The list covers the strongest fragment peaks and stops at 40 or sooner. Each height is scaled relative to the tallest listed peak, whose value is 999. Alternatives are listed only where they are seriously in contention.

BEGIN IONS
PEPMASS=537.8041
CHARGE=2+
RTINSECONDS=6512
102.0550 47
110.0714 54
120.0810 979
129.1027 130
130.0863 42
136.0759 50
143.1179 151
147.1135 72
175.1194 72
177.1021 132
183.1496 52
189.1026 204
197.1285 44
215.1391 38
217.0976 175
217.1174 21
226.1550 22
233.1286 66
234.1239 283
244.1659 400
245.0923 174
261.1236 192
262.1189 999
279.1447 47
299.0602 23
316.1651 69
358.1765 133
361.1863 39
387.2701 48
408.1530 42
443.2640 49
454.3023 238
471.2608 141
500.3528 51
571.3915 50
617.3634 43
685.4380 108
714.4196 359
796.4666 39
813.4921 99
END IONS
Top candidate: FNVPYPLPK (99%)
Monoisotopic mass: 1073.5910 Da; Precursor mass error: +2.5 ppm; Share of listed intensity explained: 76%; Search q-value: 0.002; Precursor neutral mass: 1073.594 Da
Fragment annotation: b2 (262.1189); F immonium (120.0810); y2 (244.1659); y6 (714.4196); a2 (234.1239); y4 (454.3023); int. PY (261.1236); b2-NH3 (245.0923); int. PYPL (471.2608); int. PYP (358.1765); y1-H2O (129.1027); y7 (813.4921); y1 (147.1135); int. PY-CO (233.1286); Y immonium (136.0759); int. VP (197.1285); y5 (617.3634); y1-NH3 (130.0863); y7-NH3 (796.4666); b3 (361.1863); y2-H2O (226.1550)

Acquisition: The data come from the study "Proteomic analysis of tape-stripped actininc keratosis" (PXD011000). Sample from Homo sapiens. The sample: material: skin stratum corneum (tape strip); clinical group: normal skin. Digested with trypsin. The instrument was Q Exactive, and the fragmentation method was HCD.